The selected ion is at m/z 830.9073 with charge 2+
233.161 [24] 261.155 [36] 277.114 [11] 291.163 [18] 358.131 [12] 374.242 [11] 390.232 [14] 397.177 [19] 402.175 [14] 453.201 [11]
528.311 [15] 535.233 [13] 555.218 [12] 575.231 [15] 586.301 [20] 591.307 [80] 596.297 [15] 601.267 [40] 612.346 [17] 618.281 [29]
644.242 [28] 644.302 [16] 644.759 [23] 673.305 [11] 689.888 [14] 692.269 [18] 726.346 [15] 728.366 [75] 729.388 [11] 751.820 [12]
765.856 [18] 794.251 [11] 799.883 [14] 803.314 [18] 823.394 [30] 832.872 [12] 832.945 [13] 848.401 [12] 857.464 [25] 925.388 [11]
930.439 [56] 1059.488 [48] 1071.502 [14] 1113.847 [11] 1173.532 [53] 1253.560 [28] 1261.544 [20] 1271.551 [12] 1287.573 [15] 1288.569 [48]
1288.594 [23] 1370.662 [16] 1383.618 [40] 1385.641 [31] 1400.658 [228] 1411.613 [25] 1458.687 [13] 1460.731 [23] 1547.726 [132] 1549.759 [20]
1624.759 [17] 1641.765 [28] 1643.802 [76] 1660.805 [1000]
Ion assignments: 291.163: y3; 390.232: y4; 591.307: y6; 728.366: y7; 930.439: y8; 1059.488: y9; 1173.532: y10; 1287.573: y11; 644.302: y11 2+; 1400.658: y12; 1547.726: y13; 261.155: b2; 374.242: b3; 1370.662: b11; 1383.618: y12-NH3; 765.856: y13-NH3 2+; 1253.560: b10-H2O; 233.161: a2; 1660.805: precursor
First choice: IFINNEW(ox)HNSVSGK
Confidence: 90%
Other possibilities: n/a
PTMs: oxidation on W7
Molecular formula: C74H109N21O23
Error: -0.3 ppm
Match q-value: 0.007
From protein: Aldehyde dehydrogenase 1A1 (Aldh1a1, P24549)

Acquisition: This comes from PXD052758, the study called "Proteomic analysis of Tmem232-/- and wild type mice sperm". Species: Mus musculus. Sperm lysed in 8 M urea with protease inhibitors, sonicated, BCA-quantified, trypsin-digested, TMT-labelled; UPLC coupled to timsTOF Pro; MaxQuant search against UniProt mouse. The sample: material: sperm from caudal epididymis; time: 8 weeks old; multiplexed genotypes: Tmem232 knockout and wild type. Digestion enzyme: trypsin. Measurements were performed with timsTOF Pro as the instrument. The peak lists were processed by MaxQuant, which moves fragments of known charge to their 1+ m/z.